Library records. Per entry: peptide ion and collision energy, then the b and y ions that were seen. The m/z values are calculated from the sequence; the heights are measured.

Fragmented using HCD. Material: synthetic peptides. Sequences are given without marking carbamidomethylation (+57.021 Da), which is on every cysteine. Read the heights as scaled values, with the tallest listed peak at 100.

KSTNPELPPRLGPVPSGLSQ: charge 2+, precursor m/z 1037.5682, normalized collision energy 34
147.08,29 "y1"
216.13,4 "b2"
234.11,13 "y2"
317.18,10 "b3"
431.22,16 "b4"
588.30,35 "y6"
652.87,5 "y13^2+"
657.32,16 "b6"
694.39,4 "b13^2+"
770.40,34 "b7"
841.44,4 "y9"
864.48,8 "b17^2+"
921.02,8 "b18^2+"
964.51,6 "b9"
1207.68,13 "y12"
1304.73,100 "y13"
1417.82,10 "y14"
1486.84,6 "b14"
1643.91,10 "y16"

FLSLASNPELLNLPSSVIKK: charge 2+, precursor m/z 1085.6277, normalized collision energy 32
147.11,3 "y1"
261.16,26 "b2"
275.21,15 "y2"
348.19,38 "b3"
388.29,14 "y3"
461.28,7 "b4"
487.36,2 "y4"
532.31,13 "b5"
574.39,2 "y5"
619.34,6 "b6"
661.42,5 "y6"
719.44,12 "y13^2+"
733.39,10 "b7"
758.48,100 "y7"
776.46,7 "y14^2+"
819.97,7 "y15^2+"
830.44,2 "b8"
855.49,7 "y16^2+"
871.56,18 "y8"
912.04,2 "y17^2+"
955.55,7 "y18^2+"
985.60,41 "y9"
1072.57,2 "b10"
1098.69,33 "y10"
1211.77,15 "y11"
1340.81,7 "y12"
1412.78,3 "b13"
1437.87,90 "y13"
1551.91,11 "y14"
1638.94,16 "y15"
1709.98,8 "y16"

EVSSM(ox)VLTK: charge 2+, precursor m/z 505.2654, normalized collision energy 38
147.11,56 "y1"
229.12,17 "b2"
248.16,100 "y2"
347.69,5 "y6^2+"
361.24,78 "y3"
460.31,46 "y4"
607.35,29 "y5"
694.38,32 "y6"
781.41,61 "y7"

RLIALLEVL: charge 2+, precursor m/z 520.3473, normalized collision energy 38
132.10,14 "y1"
231.17,11 "y2"
383.28,1 "b3"
454.31,8 "b4"
567.40,40 "b5"
680.48,34 "b6"
809.52,100 "b7"
908.59,4 "b8"

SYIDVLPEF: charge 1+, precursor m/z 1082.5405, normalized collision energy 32
251.10,47 "b2"
295.13,6 "y2"
364.19,21 "b3"
392.18,100 "y3"
479.21,85 "b4"
505.27,27 "y4"
578.28,43 "b5"
691.37,8 "b6"